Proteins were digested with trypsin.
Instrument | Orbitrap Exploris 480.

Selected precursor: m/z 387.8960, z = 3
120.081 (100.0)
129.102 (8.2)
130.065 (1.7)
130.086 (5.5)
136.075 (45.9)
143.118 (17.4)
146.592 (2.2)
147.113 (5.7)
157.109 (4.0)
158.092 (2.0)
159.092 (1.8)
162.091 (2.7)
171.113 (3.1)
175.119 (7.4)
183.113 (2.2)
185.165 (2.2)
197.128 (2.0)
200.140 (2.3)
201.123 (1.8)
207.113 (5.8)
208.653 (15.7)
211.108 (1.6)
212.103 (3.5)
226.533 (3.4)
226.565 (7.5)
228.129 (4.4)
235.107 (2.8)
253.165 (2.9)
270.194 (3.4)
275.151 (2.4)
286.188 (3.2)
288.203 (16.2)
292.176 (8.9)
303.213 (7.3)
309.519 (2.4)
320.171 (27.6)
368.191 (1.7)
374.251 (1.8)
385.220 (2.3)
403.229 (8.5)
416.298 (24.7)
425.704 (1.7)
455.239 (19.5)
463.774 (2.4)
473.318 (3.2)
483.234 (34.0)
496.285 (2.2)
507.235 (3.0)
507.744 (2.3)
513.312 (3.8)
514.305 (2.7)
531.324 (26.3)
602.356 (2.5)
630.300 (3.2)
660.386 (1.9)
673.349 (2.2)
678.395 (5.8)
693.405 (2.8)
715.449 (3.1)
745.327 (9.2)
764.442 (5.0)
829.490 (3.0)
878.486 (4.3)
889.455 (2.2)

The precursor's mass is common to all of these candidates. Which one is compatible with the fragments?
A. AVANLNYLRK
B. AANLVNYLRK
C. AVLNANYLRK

AVLNANYLRK, listed as C.

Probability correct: 0.99
Peak annotations: 129.102 = y1-18, 130.086 = y1-17, 136.075 = imm(Y), 143.118 = a2, 147.113 = y1, 171.113 = b2, 200.140 = y3-17^2, 208.653 = y3^2, 286.188 = y2-17, 303.213 = y2, 416.298 = y3, 496.285 = y8^2, 693.405 = y5, 764.442 = y6, 878.486 = y7